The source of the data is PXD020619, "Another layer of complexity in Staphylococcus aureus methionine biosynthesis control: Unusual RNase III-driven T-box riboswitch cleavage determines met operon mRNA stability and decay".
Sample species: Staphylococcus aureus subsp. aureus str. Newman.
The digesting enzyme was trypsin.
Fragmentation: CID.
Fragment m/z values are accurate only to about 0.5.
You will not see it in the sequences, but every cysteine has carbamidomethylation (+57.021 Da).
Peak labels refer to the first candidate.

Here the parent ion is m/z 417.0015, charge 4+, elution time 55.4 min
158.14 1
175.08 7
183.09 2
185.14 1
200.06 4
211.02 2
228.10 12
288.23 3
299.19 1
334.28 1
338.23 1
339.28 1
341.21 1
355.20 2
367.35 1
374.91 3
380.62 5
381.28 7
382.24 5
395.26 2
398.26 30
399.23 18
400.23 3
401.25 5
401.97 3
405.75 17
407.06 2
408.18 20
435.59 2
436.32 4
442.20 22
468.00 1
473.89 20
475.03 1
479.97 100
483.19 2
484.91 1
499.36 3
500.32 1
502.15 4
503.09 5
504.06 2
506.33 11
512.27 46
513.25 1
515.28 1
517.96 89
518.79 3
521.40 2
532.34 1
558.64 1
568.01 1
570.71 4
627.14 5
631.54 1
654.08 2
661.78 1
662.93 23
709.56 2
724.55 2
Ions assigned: y13++ (662.93) | y14+++ (479.97) | y15+++ (517.96) | b2+ (228.10) | y15-H2O+++ (512.27) | b2-NH3+ (211.02) | a2+ (200.06)
Interpretation: INIAIHTGK(+8.01)PGMVIGK(+8.01)
How sure: near certain
Mods: a heavy SILAC label on K9 and a heavy SILAC label on K16 | Elemental formula: C62[13C]12H129N17[15N]4O19S | Mass error: -0.6 ppm | Bonds covered: 3 of 15 | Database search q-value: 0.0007 | Source protein: Small ribosomal subunit protein uS3 (rpsC, A6QJ86) | Taxon: Staphylococcus aureus | Stretches of unproven order: A4-K16